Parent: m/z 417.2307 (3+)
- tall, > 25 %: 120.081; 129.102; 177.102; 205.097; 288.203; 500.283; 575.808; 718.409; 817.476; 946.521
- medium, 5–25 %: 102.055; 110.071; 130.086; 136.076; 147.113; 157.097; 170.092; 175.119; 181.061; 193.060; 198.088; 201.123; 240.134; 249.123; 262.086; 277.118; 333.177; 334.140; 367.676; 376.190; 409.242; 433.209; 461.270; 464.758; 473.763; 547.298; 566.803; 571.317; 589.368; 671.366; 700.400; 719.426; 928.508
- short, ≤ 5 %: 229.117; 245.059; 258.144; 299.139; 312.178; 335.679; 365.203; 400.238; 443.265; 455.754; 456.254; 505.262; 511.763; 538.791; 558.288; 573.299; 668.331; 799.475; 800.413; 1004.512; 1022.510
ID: VGFEVEKKGEK [firm]
Precursor mass error: -0.9 ppm; Share of listed intensity explained: 72%; Source protein: Ataxin-10 (ATXN10, Q9UBB4); Residues: 453-463; Observed mass: 1248.670 Da
Peaks accounted for: [(147.113, "y1"), (333.177, "y3"), (461.270, "y4"), (589.368, "y5"), (718.409, "y6"), (817.476, "y7"), (409.242, "y7++"), (946.521, "y8"), (473.763, "y8++"), (547.298, "y9++"), (365.203, "y9+++"), (575.808, "y10++"), (157.097, "b2"), (433.209, "b4"), (130.086, "y1-NH3"), (258.144, "y2-H2O"), (443.265, "y4-H2O"), (700.400, "y6-H2O"), (400.238, "y7-H2O++"), (928.508, "y8-H2O"), (464.758, "y8-H2O++"), (566.803, "y10-H2O++"), (129.102, "a2"), (177.102, "GF-CO internal"), (201.123, "EV-CO internal"), (205.097, "GF internal"), (229.117, "EV internal"), (249.123, "FE-CO internal"), (277.118, "FE internal"), (334.140, "GFE internal"), (102.055, "imm(E)"), (120.081, "imm(F)")]

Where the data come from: Organism: Homo sapiens. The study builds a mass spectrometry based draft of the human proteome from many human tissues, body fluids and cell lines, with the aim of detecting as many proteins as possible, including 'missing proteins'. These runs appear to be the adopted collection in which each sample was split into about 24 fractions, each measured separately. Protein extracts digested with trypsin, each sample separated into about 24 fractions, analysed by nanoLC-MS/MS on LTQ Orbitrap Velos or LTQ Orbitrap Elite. For digestion, trypsin was used. The method of fragmentation was HCD.